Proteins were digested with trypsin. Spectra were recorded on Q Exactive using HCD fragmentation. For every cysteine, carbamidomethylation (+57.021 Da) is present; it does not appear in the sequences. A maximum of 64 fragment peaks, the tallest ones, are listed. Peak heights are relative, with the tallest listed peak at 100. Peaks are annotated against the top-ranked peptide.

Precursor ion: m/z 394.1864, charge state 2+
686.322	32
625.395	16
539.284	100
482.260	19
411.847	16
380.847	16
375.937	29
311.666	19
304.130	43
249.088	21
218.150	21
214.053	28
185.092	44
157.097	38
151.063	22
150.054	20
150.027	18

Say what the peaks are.
b2-CH4SO (185.092), y2 (218.150), b2 (249.088), y4 (482.260), y5 (539.284), y6 (686.322)

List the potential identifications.
TM[Oxidation]GTYAK
Posterior probability: 99%
Alternative assignments: -

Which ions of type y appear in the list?
y2, y4, y5 and y6.

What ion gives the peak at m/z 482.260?
The signal at m/z 482.260 is annotated y4: the last 4 residues (TYAK), charge 1+.

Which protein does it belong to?
Outer membrane protein c (oprC, O66812), residues 298 to 304.